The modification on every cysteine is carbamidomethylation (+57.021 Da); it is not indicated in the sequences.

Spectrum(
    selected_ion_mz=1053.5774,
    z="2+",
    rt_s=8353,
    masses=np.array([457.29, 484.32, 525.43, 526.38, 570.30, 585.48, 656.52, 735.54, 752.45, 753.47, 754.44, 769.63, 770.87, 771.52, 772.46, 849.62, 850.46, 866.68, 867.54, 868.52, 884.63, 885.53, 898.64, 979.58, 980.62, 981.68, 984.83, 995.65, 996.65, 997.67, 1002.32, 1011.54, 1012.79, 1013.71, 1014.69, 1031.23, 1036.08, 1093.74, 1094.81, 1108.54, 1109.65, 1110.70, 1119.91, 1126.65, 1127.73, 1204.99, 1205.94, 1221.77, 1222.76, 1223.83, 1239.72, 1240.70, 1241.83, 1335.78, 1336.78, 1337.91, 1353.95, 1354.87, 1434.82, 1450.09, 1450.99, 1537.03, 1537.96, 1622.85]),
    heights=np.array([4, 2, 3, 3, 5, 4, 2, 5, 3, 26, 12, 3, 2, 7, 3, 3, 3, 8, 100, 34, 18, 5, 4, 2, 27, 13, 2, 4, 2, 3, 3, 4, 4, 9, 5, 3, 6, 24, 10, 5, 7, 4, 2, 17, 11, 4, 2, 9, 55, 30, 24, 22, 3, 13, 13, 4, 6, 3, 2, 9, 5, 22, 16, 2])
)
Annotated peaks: y4 = 484.32; y5 +T = 585.48; y6 +A = 656.52; y8 +NP = 867.54; y9 +I = 980.62; y10 +L = 1093.74; y11 +E = 1222.76; y14 +SNI = 1537.03; b4 = 457.29; b5 +I = 570.30; b7 +SN = 771.52; b8 +I = 884.63; b9 +E = 1013.71; b10 +L = 1126.65; b11 +I = 1239.72; b15 = 1622.85; y7-H2O = 735.54; y8-H2O = 849.62; b8-H2O = 866.68; b9-H2O = 995.65; b10-NH3 = 1109.65; b11-H2O = 1221.77; b12-NH3 = 1336.78; y7 or b7-H2O = 753.47; y12 or b12-H2O = 1335.78; b7+i = 772.46; y8+i = 868.52; b8+i = 885.53; y9+i = 981.68; b9+i = 1014.69; y10+i = 1094.81; b10-NH3+i = 1110.70; b10+i = 1127.73; y11+i = 1223.83; b11+i = 1240.70; b12-NH3+i = 1337.91; y14+i = 1537.96
Sequences that fit:
1. LDLDISNIELINPATSELK[+8.0142], probability 0.99
PTMs: a heavy SILAC label on K19; Formula: C86[13C]6H156N20[15N]2O33; Precursor error: +2.6 ppm; Share of listed intensity explained: 85%; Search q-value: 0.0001; Organism: Staphylococcus aureus; Order not fixed by the main ion series: L1-D4, S6-N7, N12-P13, S16-K19

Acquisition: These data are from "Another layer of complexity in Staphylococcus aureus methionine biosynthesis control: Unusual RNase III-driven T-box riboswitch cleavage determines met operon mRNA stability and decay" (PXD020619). The sample derives from Staphylococcus aureus subsp. aureus str. Newman. For digestion, trypsin was used. How were the ions fragmented? By CID. Expect fragment mass errors of up to 0.5 m/z.